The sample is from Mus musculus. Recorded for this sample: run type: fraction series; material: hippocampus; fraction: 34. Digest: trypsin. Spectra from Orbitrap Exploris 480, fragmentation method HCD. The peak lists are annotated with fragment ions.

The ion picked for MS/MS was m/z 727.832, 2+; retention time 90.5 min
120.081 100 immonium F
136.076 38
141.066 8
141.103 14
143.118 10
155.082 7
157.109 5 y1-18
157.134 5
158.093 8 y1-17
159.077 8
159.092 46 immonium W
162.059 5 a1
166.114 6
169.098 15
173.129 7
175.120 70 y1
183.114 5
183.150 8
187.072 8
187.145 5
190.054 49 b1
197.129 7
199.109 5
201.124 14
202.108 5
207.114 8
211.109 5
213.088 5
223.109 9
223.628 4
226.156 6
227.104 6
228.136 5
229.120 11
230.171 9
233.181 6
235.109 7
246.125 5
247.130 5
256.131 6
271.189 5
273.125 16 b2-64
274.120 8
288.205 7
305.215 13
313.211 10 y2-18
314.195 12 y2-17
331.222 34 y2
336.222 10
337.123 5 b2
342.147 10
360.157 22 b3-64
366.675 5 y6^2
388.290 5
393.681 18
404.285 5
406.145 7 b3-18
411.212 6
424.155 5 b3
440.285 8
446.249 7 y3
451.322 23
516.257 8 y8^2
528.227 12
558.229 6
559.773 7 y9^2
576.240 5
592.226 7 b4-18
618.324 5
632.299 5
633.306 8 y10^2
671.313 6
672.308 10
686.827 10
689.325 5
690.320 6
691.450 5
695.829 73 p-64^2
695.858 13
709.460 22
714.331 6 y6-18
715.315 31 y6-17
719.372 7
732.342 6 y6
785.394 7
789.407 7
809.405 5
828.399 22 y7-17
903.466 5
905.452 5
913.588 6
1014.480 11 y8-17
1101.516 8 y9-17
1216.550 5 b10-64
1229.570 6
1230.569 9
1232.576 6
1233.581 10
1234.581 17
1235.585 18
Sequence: [Acetyl]-M[Oxidation]FSWLGNDDRR (confidence 99%)
Modifications: acetylation on the N-terminus and oxidation on M1
Calculated mass: 1453.6408 Da
Explained intensity: 50%
Protein: EH domain-containing protein 3 (Ehd3, Q9QXY6)
Protein positions: 1-11
Observed mass: 1453.649 Da